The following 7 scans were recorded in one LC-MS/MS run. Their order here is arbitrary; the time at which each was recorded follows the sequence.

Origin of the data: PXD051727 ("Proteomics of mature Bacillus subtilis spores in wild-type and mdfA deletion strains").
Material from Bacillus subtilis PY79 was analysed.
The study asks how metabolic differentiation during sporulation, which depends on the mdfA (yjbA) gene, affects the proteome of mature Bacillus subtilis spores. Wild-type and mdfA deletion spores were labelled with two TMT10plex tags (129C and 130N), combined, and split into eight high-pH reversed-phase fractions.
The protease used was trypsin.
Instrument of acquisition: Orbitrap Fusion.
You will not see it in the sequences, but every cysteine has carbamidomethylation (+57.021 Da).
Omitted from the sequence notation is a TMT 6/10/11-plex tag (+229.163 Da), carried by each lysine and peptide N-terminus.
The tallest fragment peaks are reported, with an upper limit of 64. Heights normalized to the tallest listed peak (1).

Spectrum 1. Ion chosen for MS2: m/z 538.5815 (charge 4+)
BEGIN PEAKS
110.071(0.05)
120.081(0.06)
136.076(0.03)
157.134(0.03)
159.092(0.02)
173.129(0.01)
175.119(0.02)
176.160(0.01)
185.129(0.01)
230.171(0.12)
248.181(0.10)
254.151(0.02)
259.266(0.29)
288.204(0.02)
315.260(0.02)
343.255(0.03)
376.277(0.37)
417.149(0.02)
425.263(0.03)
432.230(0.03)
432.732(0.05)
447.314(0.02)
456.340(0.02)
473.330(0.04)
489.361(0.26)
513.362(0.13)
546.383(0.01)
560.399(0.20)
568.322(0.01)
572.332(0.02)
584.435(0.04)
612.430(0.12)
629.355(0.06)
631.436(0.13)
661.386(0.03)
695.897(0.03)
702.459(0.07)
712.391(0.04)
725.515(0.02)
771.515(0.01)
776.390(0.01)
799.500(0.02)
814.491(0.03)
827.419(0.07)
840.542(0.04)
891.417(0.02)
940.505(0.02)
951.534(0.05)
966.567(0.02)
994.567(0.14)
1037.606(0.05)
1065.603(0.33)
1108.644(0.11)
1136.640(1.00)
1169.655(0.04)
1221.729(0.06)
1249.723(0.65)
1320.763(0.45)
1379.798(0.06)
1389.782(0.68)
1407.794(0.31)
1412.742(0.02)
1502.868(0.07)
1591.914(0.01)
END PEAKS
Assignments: 376.277 y1; 489.361 y2; 560.399 y3; 631.436 y4; 702.459 b2; 994.567 b4; 1065.603 b5; 1136.640 b6; 1249.723 b7; 1320.763 b8; 1407.794 b9; 1591.914 b11; 1389.782 b9-H2O; 1502.868 b10-H2O; 966.567 a4; 1037.606 a5; 1108.644 a6; 1221.729 a7; 1379.798 a9; 157.134 internal AL-CO; 185.129 internal AL; 136.076 imm(Y); 230.171 intact tag
Leading candidate: KDYEAALASLAALK (prob. 99%)
RT (min): 88.8

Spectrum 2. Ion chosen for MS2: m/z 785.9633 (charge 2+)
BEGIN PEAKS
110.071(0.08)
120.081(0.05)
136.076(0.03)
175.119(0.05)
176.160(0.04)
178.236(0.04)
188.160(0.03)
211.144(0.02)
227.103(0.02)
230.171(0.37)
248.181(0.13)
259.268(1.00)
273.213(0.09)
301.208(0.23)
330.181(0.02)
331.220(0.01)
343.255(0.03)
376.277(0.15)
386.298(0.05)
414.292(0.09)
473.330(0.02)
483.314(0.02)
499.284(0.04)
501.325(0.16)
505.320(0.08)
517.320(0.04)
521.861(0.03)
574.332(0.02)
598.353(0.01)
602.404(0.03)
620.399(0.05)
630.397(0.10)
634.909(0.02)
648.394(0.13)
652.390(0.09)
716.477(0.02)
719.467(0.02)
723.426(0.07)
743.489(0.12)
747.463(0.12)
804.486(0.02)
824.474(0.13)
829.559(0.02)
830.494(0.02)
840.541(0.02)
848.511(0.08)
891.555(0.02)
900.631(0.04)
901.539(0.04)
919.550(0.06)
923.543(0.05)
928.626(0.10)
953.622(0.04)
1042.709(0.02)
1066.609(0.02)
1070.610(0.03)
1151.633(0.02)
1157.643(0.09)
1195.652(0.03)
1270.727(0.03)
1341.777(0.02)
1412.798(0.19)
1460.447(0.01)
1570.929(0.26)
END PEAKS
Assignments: 376.277 y1; 505.320 y2; 652.390 y3; 723.426 y4; 824.474 y5; 923.543 y6; 1070.610 y7; 1157.643 y8; 1270.727 y9; 301.208 b1; 414.292 b2; 501.325 b3; 648.394 b4; 747.463 b5; 848.511 b6; 919.550 b7; 1066.609 b8; 1195.652 b9; 483.314 b3-H2O; 830.494 b6-H2O; 901.539 b7-H2O; 273.213 a1; 386.298 a2; 473.330 a3; 620.399 a4; 719.467 a5; 891.555 a7; 1570.929 parent; 120.081 imm(F); 230.171 intact tag
Leading candidate: AISFVTAFEK (prob. 99%)
RT (min): 86.4

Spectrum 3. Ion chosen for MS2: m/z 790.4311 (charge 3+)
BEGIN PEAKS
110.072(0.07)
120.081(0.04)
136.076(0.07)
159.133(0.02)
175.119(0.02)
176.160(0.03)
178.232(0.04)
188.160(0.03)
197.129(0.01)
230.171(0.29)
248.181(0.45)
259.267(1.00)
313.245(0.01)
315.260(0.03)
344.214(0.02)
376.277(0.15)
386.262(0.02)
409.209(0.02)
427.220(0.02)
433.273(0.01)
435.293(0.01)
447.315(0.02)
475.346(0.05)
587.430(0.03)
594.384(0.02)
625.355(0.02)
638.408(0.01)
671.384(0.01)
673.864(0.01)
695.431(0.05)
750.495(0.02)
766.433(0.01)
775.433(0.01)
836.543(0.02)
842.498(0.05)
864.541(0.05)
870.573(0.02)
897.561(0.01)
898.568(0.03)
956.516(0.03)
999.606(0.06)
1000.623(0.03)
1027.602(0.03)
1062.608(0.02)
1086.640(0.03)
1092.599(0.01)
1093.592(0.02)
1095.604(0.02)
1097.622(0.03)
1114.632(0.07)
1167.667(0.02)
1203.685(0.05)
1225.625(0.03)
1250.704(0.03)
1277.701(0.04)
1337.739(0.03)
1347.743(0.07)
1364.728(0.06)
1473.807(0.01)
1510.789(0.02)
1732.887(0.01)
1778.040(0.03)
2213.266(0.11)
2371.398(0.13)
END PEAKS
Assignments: 376.277 y1; 475.346 y2; 638.408 y3; 695.431 y4; 842.498 y5; 1092.599 y7; 587.430 b1; 750.495 b2; 864.541 b3; 1027.602 b4; 1114.632 b5; 1277.701 b6; 1364.728 b7; 673.864 b7-H2O^2+; 836.543 a3; 999.606 a4; 1086.640 a5; 120.081 imm(F); 136.076 imm(Y); 230.171 intact tag
Leading candidate: KYNYSYSYFGYVK (prob. 99%)
RT (min): 67.9

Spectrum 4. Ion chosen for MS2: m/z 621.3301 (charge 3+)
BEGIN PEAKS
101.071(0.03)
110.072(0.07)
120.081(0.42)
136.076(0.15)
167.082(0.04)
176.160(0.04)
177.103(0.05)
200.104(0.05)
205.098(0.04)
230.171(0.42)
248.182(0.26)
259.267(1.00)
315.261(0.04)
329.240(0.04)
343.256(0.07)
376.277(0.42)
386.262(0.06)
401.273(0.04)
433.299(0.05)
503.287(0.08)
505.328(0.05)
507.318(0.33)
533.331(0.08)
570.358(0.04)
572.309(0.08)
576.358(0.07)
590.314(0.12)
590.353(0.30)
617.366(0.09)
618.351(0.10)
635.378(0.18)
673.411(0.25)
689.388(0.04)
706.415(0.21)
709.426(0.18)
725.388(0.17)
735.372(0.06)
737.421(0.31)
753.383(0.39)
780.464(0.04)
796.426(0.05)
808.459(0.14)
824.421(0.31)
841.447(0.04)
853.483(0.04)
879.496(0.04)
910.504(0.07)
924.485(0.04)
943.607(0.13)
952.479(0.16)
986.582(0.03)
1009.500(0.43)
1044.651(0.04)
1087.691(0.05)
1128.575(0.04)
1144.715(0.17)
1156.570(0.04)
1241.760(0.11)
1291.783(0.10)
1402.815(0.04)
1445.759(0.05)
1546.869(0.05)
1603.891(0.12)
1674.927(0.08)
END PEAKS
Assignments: 376.277 y1; 507.318 y2; 635.378 y3; 706.415 y4; 853.483 y5; 910.504 y6; 343.256 b1; 503.287 b2; 590.314 b3; 753.383 b4; 824.421 b5; 952.479 b6; 1009.500 b7; 1156.570 b8; 617.366 y3-H2O; 618.351 y3-NH3; 689.388 y4-NH3; 572.309 b3-H2O; 735.372 b4-H2O; 315.261 a1; 725.388 a4; 796.426 a5; 924.485 a6; 1128.575 a8; 177.103 internal GF-CO; 200.104 internal AQ; 205.098 internal GF; 101.071 imm(Q); 120.081 imm(F); 136.076 imm(Y); 230.171 intact tag
Leading candidate: ICSYAQGFAQMK (prob. 99%)
RT (min): 69.7

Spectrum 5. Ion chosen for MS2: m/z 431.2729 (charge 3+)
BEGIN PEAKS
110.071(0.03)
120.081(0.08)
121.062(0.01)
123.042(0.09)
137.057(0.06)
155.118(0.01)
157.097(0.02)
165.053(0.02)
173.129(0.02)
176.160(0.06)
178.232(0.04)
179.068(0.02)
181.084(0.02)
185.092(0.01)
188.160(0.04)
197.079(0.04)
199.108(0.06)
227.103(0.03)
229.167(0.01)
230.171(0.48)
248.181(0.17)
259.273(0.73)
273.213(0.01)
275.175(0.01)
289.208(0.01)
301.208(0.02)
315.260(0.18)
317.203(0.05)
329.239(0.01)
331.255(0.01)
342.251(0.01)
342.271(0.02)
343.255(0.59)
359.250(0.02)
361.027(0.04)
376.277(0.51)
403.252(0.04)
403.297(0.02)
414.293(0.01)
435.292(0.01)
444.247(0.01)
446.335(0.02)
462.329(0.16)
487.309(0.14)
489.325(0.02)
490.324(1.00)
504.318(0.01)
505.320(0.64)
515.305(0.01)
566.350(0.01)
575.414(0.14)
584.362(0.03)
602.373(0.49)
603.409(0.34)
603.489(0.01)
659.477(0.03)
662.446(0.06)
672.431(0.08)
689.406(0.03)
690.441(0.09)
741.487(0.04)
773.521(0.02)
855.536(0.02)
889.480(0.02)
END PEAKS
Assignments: 376.277 y1; 505.320 y2; 602.373 y3; 689.406 y4; 343.255 b1; 490.324 b2; 603.409 b3; 690.441 b4; 359.250 y1-NH3; 487.309 y2-H2O; 584.362 y3-H2O; 672.431 b4-H2O; 315.260 a1; 462.329 a2; 575.414 a3; 662.446 a4; 157.097 internal SP-CO; 185.092 internal SP; 199.108 internal PE-CO; 227.103 internal PE; 120.081 imm(F); 230.171 intact tag
Leading candidate: LFLSPEK (prob. 98%)
RT (min): 67.8

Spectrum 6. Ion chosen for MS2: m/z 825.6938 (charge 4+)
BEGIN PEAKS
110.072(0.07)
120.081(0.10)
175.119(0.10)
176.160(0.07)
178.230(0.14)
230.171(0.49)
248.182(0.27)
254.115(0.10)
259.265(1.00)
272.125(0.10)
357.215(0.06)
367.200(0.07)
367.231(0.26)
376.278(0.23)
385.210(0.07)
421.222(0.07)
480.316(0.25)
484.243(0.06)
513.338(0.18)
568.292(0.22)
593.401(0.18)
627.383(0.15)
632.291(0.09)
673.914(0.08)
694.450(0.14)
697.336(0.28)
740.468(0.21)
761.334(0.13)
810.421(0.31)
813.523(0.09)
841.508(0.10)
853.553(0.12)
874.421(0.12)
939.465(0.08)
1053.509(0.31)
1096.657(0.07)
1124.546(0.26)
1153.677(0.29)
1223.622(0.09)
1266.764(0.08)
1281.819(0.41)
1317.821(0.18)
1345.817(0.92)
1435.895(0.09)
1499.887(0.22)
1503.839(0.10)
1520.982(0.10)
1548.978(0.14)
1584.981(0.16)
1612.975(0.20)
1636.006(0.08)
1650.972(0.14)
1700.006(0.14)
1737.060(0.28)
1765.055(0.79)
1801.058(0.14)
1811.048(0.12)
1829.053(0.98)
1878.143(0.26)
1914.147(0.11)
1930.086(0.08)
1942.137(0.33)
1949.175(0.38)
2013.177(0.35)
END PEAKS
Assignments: 175.119 y1; 632.291 y4; 761.334 y5; 874.421 y6; 367.231 b1; 480.316 b2; 593.401 b3; 694.450 b4; 1345.817 b7; 1499.887 b9; 1612.975 b10; 1700.006 b11; 1829.053 b12; 1942.137 b13; 2013.177 b14; 421.222 y3-CH4SO; 568.292 y4-CH4SO; 697.336 y5-CH4SO; 810.421 y6-CH4SO; 939.465 y7-CH4SO; 1053.509 y8-CH4SO; 1124.546 y9-CH4SO; 1223.622 y10-CH4SO; 1281.819 b7-CH4SO; 1435.895 b9-CH4SO; 1548.978 b10-CH4SO; 1636.006 b11-CH4SO; 1765.055 b12-CH4SO; 1811.048 b12-H2O; 1878.143 b13-CH4SO; 1949.175 b14-CH4SO; 1317.821 a7; 1584.981 a10; 1801.058 a12; 1914.147 a13; 484.243 internal PGISE; 110.072 imm(H); 120.081 imm(F); 230.171 intact tag
Leading candidate: HILTFM(+15.99)KPGISEIAVANELEFYM(+15.99)R (prob. 99%)
RT (min): 89.3

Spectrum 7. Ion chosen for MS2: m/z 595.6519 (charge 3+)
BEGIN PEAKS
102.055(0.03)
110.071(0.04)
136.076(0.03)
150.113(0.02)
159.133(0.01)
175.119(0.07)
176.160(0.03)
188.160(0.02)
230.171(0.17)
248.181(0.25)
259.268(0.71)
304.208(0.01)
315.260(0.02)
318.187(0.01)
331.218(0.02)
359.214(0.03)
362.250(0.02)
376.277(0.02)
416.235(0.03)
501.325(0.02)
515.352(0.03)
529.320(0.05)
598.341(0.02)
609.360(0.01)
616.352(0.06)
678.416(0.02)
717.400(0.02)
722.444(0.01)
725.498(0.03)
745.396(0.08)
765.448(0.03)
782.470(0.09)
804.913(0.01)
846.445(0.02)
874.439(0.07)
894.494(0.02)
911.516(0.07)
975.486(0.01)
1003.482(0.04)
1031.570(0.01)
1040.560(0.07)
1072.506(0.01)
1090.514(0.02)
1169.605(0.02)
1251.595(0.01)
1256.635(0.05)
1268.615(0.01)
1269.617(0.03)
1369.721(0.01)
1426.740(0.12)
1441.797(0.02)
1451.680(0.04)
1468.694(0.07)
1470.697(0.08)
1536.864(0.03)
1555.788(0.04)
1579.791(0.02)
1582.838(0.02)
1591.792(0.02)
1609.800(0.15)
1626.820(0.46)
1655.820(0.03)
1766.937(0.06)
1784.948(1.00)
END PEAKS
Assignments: 175.119 y1; 782.470 y4; 911.516 y5; 1040.560 y6; 1169.605 y7; 1256.635 y8; 1369.721 y9; 1426.740 y10; 359.214 b1; 416.235 b2; 529.320 b3; 616.352 b4; 745.396 b5; 874.439 b6; 1003.482 b7; 1090.514 b8; 515.352 y2-NH3; 678.416 y3-NH3; 765.448 y4-NH3; 894.494 y5-NH3; 598.341 b4-H2O; 1072.506 b8-H2O; 331.218 a1; 501.325 a3; 717.400 a5; 846.445 a6; 975.486 a7; 1784.948 parent; 102.055 imm(E); 136.076 imm(Y); 230.171 intact tag
Leading candidate: EGLSEEESYKR (prob. 99%)
RT (min): 33.2